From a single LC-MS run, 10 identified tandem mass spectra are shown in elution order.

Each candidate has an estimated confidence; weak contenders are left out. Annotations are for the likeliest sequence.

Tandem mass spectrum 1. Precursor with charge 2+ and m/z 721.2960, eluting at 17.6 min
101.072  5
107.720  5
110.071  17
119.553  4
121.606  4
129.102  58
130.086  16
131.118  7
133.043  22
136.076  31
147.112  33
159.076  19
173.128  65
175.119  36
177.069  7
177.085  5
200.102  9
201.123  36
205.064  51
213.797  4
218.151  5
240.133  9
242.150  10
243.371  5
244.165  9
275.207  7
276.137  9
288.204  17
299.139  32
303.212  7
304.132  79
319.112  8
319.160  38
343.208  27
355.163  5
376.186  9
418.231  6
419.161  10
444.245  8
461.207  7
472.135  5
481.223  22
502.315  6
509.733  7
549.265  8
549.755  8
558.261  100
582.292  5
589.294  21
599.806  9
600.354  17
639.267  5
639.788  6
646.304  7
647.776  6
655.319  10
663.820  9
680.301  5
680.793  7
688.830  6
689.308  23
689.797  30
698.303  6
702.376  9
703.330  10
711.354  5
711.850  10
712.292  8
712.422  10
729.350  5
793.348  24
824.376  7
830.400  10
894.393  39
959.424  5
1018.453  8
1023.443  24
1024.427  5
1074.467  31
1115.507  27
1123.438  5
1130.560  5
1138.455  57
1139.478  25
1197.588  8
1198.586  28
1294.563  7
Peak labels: {"y1-H2O": 129.10, "y1-NH3": 130.09, "y1": 147.11, "a2": 177.07, "b2": 205.06, "b3-CH4SO": 240.13, "a3": 276.14, "b3": 304.13, "y3": 319.16, "b4-CH4SO": 355.16, "y4": 418.23, "b4": 419.16, "y6": 589.29, "y13-NH3++": 639.27, "y13++": 647.78, "p-H2O++": 712.29, "y8-CH4SO": 729.35, "y8": 793.35, "y9-CH4SO": 830.40, "y9": 894.39, "y10": 1023.44, "y11-CH4SO": 1074.47, "b11": 1123.44, "y11": 1138.46, "y13": 1294.56}
Match: M[+15.9949]GVDETGM[+15.9949]GNVGDK (90%)
Backbone bonds with an ion: 10 of 13

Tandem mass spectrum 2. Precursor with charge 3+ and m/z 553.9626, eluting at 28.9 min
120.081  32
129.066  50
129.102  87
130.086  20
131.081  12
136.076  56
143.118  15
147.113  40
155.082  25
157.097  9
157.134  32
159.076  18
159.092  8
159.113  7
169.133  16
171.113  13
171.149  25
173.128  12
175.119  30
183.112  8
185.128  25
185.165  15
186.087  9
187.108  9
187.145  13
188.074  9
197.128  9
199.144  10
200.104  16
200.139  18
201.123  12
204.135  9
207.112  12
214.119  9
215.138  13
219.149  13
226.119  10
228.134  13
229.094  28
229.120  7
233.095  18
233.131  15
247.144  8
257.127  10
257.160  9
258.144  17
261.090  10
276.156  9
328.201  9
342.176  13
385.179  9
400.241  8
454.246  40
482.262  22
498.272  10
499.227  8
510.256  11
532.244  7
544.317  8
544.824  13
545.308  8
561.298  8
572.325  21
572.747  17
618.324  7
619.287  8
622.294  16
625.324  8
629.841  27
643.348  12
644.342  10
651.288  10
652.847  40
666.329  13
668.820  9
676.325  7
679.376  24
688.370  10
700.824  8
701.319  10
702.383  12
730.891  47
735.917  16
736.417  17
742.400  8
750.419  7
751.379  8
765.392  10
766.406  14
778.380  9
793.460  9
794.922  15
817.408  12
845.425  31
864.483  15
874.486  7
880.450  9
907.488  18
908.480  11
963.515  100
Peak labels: {"b2": 129.07, "y1-H2O": 129.10, "y1-NH3": 130.09, "immonium Y": 136.08, "y1": 147.11, "int GAG": 186.09, "b3": 200.10, "int AGV": 228.13, "b4": 257.13, "y2-H2O": 258.14, "y2": 276.16, "int NNI": 342.18, "y8++": 482.26, "y4": 510.26, "y11++": 652.85, "int PVKEYA": 688.37, "y12++": 702.38, "y13++": 730.89, "y14++": 766.41, "y15++": 794.92, "y8": 963.52}
Match: AGAGVNNIPVKEYAEK (99%)
Backbone bonds with an ion: 9 of 15

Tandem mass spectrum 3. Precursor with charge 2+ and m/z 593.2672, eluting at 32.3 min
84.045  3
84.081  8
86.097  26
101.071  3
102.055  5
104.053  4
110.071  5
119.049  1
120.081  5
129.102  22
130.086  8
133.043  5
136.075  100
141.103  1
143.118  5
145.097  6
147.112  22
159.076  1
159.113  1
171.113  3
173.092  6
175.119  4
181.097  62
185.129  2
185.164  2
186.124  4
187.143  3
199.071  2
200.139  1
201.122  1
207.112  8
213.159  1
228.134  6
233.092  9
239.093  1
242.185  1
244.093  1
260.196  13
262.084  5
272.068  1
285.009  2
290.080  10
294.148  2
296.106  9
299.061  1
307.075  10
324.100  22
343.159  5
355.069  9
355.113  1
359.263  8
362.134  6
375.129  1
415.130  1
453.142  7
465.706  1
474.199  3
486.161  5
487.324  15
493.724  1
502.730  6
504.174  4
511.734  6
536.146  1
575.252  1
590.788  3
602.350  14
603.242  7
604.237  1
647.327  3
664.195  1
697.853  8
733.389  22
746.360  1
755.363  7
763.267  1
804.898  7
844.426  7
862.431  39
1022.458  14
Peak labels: {"immonium E-H2O": 84.05, "immonium K-NH3": 84.08, "immonium L/I": 86.10, "immonium E": 102.06, "immonium M": 104.05, "y1-H2O": 129.10, "y1-NH3": 130.09, "immonium C(cam)": 133.04, "immonium Y": 136.08, "int AV-CO": 143.12, "y1": 147.11, "int AV": 171.11, "int VI-CO": 185.16, "int VI": 213.16, "int GAV": 228.13, "y2-H2O": 242.19, "int DGA": 244.09, "y2": 260.20, "int C[+57.0215]E-CO": 262.08, "int C[+57.0215]E-H2O": 272.07, "int C[+57.0215]E": 290.08, "a2": 296.11, "b2": 324.10, "int DGAV": 343.16, "y3": 359.26, "int MDGA": 375.13, "b3": 453.14, "y5": 487.32, "y9-H2O++": 502.73, "y9++": 511.73, "int C[+57.0215]EMD": 536.15, "y6": 602.35, "y7": 733.39, "y8-H2O": 844.43, "y8": 862.43, "y9": 1022.46}
Match: YC[+57.0215]EMDGAVIK (99%)
Backbone bonds with an ion: 8 of 9

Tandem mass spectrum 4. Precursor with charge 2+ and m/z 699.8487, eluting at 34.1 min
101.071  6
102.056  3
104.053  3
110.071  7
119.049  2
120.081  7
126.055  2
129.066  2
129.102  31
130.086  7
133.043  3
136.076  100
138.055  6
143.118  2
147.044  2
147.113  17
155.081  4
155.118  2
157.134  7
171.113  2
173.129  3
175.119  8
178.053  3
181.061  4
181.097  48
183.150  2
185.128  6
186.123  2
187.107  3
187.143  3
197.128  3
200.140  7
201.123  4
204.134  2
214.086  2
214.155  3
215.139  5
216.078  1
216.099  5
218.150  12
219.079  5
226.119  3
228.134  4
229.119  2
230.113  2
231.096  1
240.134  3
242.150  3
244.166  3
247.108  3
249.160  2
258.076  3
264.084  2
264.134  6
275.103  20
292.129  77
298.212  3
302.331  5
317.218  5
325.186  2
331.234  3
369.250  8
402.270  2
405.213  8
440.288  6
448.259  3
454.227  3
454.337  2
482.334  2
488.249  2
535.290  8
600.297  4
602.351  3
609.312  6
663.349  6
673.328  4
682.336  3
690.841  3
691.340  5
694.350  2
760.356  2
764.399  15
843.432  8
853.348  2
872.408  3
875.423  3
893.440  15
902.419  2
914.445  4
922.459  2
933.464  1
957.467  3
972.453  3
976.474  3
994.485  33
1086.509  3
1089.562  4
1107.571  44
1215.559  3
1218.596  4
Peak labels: {"immonium Q": 101.07, "immonium E": 102.06, "immonium M": 104.05, "y1-H2O": 129.10, "y1-NH3": 130.09, "immonium Y": 136.08, "int VA-CO": 143.12, "y1": 147.11, "int VA": 171.11, "int LT-CO": 187.14, "int LT-H2O": 197.13, "y2-H2O": 200.14, "y2-NH3": 201.12, "int QL-CO": 214.16, "int LT": 215.14, "int QS": 216.10, "y2": 218.15, "int SM": 219.08, "int TQ": 230.11, "int TE": 231.10, "int QL": 242.15, "a2": 264.13, "b2-NH3": 275.10, "b2": 292.13, "y3": 317.22, "b3": 405.21, "y4": 448.26, "b4-H2O": 488.25, "y5": 535.29, "y11-H2O++": 609.31, "y6": 663.35, "p-H2O++": 690.84, "p-NH3++": 691.34, "y7": 764.40, "y8-H2O": 875.42, "y8": 893.44, "y9-H2O": 976.47, "y9": 994.49, "y10-H2O": 1089.56, "y10": 1107.57, "y11-NH3": 1218.60}
Match: YQLTETQSMVAK (99%)
Backbone bonds with an ion: 10 of 11

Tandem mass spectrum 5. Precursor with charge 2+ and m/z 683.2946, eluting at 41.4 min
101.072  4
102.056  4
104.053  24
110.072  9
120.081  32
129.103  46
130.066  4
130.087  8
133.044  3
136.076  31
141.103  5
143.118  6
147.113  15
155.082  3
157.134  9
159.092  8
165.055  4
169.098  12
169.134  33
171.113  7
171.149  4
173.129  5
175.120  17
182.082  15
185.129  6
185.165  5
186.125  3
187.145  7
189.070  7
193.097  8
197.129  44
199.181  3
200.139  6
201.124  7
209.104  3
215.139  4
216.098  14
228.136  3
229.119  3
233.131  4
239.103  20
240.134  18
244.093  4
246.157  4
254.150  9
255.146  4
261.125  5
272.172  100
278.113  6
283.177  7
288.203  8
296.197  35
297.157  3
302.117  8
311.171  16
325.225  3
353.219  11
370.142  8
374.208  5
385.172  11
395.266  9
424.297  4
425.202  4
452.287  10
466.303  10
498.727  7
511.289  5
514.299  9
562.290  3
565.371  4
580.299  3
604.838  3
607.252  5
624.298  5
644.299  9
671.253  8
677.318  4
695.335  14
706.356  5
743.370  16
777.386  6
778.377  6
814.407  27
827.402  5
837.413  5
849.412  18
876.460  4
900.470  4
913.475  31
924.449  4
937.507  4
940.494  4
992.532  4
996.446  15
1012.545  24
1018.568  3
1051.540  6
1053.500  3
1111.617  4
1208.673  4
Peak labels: {"immonium M": 104.05, "immonium Y": 136.08, "a2": 141.10, "b2": 169.10, "y1": 182.08, "y2": 239.10, "b3": 240.13, "a4": 283.18, "int PGM[+15.9949]": 302.12, "b4": 311.17, "y3": 370.14, "int PATD": 385.17, "y6-CH4SO": 607.25, "y6": 671.25, "b8": 695.34, "b10": 849.41, "b11": 996.45}
Match: APAAPATDPGM[+15.9949]MGY (99%)
Backbone bonds with an ion: 8 of 13
Likely also present: GVPVVVAVEQDPR [z=2] - y1 175.12, b3 254.15, y2 272.17, b4 353.22, b5 452.29, y5 644.30, y6 743.37, y7 814.41, y8 913.48, y9 1012.55, y10 1111.62

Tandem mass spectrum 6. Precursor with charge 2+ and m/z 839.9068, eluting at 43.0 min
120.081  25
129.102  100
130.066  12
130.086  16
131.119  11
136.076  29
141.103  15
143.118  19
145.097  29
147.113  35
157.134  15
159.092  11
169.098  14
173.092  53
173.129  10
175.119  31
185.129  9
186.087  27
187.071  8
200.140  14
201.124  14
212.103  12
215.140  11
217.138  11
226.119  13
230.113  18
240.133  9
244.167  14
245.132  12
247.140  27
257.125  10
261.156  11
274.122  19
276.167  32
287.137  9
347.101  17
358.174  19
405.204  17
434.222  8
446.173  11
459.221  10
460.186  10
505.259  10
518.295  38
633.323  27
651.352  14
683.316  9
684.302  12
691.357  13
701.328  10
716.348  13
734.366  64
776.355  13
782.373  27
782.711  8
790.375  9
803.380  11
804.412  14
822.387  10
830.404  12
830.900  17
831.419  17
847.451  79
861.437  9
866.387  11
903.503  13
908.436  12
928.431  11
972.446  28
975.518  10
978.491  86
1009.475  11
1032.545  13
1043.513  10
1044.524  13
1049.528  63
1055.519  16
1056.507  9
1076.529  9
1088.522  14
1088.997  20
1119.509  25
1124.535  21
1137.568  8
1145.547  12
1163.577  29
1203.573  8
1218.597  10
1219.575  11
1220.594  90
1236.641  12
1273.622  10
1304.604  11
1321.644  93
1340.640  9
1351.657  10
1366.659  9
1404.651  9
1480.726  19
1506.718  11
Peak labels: {"a2": 145.10, "b2": 173.09, "y1": 175.12, "int GQ": 186.09, "b3-H2O": 212.10, "int LT": 215.14, "int ML-CO": 217.14, "b3": 230.11, "int ML": 245.13, "int AGQ": 257.13, "y2": 276.17, "int GQT": 287.14, "b4": 358.17, "b5": 459.22, "y4": 518.30, "y5": 633.32, "b8-H2O": 683.32, "b8-NH3": 684.30, "b8": 701.33, "y6": 734.37, "p-H2O++": 830.90, "y7": 847.45, "y8": 978.49, "y9": 1049.53, "y10": 1163.58, "y11-NH3": 1203.57, "y11": 1220.59, "y12-NH3": 1304.60, "y12": 1321.64, "y14": 1506.72}
Match: TAGQTGNAMLTDLETR (99%)
Backbone bonds with an ion: 13 of 15

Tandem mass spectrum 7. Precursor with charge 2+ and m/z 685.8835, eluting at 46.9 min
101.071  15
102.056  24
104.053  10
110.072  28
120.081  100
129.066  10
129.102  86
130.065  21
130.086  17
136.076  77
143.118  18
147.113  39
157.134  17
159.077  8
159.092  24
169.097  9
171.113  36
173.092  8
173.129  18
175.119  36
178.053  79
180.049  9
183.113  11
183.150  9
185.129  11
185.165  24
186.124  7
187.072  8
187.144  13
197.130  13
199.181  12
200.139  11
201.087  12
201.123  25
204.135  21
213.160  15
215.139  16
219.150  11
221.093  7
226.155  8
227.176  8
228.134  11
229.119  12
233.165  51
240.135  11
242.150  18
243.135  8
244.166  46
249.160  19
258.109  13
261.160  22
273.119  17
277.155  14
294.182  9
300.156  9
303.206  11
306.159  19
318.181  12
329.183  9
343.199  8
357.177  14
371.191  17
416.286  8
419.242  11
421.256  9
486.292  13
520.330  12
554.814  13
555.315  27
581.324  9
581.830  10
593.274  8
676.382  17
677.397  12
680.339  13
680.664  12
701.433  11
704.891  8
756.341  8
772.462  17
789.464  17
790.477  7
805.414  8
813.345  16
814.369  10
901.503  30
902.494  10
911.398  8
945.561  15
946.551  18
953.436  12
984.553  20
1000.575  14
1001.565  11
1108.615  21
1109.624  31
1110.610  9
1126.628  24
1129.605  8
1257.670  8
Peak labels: {"immonium E": 102.06, "y1-H2O": 129.10, "y1-NH3": 130.09, "a2": 143.12, "y1": 147.11, "b2": 171.11, "y2-H2O": 186.12, "y2": 204.14, "b3": 242.15, "y3": 303.21, "a4": 343.20, "b4": 371.19, "y4": 416.29, "y7": 701.43, "y8": 772.46, "y9": 901.50, "y10": 1000.58, "y11": 1129.61, "y13": 1257.67}
Match: IGAEVEAGDILVGK (99%)
Backbone bonds with an ion: 11 of 13
Likely also present: FIYGVLEKPFR [z=2] - y1 175.12, b2 261.16, y3 419.24, y5 676.38, y6 789.46, y9 1108.62

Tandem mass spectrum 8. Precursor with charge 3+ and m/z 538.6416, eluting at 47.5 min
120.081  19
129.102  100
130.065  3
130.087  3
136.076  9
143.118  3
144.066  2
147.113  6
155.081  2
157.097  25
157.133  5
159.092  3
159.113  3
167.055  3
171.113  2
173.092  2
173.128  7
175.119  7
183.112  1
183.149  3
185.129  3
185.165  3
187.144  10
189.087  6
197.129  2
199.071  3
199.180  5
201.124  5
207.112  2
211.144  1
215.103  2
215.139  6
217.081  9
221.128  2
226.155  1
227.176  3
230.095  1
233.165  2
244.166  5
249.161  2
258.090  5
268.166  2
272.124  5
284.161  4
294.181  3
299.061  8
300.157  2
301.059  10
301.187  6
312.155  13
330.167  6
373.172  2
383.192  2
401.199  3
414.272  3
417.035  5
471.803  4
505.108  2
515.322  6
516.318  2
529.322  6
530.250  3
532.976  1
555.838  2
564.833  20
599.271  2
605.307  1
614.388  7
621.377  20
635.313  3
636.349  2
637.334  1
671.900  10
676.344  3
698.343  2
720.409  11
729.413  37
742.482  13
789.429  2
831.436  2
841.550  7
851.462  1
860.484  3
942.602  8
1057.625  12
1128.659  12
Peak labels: {"a2": 129.10, "y1-NH3": 130.09, "int LG-CO": 143.12, "y1": 147.11, "int GP": 155.08, "b2": 157.10, "int LA-CO": 157.13, "int LG": 171.11, "int TV-CO": 173.13, "int TV-H2O": 183.11, "int LA": 185.13, "int TL-CO": 187.14, "int DT-CO": 189.09, "int TL-H2O": 197.13, "int DT-H2O": 199.07, "int TV": 201.12, "int VD": 215.10, "int TL": 215.14, "int DT": 217.08, "y2-H2O": 226.16, "y2": 244.17, "y5-H2O++": 249.16, "int LGP": 268.17, "b3": 272.12, "y3-NH3": 284.16, "int LAD": 300.16, "y3": 301.19, "int DTL-H2O": 312.16, "int DTL": 330.17, "b4": 373.17, "y4": 414.27, "y9++": 471.80, "y5": 515.32, "y11++": 564.83, "y6": 614.39, "y12++": 621.38, "y13++": 671.90, "y14-H2O++": 720.41, "y14++": 729.41, "y7": 742.48, "y8": 841.55, "y9": 942.60, "y10": 1057.63, "y11": 1128.66}
Match: GVDTLADTVKVTLGPK (99%)
Backbone bonds with an ion: 14 of 15

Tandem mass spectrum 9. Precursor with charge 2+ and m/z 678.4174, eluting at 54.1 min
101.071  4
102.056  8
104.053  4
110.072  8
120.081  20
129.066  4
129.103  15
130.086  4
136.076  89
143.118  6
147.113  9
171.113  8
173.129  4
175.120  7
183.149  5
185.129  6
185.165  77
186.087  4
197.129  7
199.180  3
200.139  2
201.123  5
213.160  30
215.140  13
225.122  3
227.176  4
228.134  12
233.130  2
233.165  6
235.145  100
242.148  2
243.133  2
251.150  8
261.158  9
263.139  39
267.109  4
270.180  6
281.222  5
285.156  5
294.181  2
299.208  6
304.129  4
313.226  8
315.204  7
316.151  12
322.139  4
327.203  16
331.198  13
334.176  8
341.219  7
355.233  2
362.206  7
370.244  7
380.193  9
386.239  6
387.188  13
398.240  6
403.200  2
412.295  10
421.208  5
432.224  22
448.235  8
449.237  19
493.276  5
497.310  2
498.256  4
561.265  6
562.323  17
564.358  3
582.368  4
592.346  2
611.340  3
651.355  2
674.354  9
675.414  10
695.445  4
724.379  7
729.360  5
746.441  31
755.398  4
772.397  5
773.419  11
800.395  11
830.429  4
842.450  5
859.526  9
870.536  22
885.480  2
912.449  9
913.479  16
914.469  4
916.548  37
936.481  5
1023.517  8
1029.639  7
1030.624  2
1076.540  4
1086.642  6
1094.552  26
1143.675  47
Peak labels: {"y1-H2O": 129.10, "y1-NH3": 130.09, "y1": 147.11, "a2": 185.17, "b2": 213.16, "int LGG": 228.13, "int GIA": 242.15, "y2": 261.16, "b3": 270.18, "int GGLG": 285.16, "a4": 299.21, "b4": 327.20, "int LGGL": 341.22, "int LGIA": 355.23, "y3": 362.21, "y4": 449.24, "b6": 497.31, "y5": 562.32, "y7": 746.44, "y8": 859.53, "y9": 916.55, "y10": 1029.64, "y11": 1086.64, "y12": 1143.68}
Match: VLGGLGIAILSTNK (99%)
Backbone bonds with an ion: 11 of 13
Likely also present: YVASYVLEHLY [z=2] - b2 263.14, b3 334.18, b4 421.21, y3 432.22, y4 561.27, y5 674.35, y6 773.42, y7 936.48, y8 1023.52, y9 1094.55

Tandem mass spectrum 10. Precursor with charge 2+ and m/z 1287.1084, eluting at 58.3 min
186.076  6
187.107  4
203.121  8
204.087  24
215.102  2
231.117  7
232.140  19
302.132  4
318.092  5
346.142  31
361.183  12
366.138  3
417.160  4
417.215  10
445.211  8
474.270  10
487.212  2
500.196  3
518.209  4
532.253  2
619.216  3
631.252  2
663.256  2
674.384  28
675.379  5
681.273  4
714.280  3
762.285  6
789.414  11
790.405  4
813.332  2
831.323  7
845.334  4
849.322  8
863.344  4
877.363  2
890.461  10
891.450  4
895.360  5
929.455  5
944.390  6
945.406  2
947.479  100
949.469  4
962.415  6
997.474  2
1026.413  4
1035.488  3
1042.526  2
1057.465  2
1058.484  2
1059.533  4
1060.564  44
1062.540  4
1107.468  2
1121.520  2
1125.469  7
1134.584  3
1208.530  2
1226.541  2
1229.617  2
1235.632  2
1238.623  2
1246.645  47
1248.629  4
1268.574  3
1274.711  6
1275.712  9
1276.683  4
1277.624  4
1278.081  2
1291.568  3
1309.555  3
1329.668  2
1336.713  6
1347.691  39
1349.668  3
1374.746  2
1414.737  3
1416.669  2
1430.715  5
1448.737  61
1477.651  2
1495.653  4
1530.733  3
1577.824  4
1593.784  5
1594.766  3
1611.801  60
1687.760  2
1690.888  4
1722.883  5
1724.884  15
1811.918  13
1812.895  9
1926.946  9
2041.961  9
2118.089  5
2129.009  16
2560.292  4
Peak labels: {"int VS": 187.11, "a2": 203.12, "int VD": 215.10, "b2": 231.12, "y2": 232.14, "int DVS": 302.13, "int SDD": 318.09, "b3": 346.14, "y3": 361.18, "int DVSD": 417.16, "a4": 417.22, "b4": 445.21, "y4": 474.27, "y6": 674.38, "y7": 789.41, "b8-H2O": 831.32, "b8": 849.32, "y8": 890.46, "y9": 947.48, "b9": 962.42, "y10": 1060.56, "b10-H2O": 1107.47, "b10": 1125.47, "y11-NH3": 1229.62, "y11": 1246.65, "b12-H2O": 1309.56, "y12-H2O": 1329.67, "y12": 1347.69, "y13-H2O": 1430.72, "y13": 1448.74, "b13-H2O": 1495.65, "y14-H2O": 1593.78, "y14-NH3": 1594.77, "y14": 1611.80, "y15": 1724.88, "y16": 1811.92, "y17": 1926.95, "y18": 2041.96, "y19": 2129.01}
Match: MVDVSDDSLYTTWIGTDSLLEGR (99%)
Backbone bonds with an ion: 19 of 22

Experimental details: Protease used: trypsin.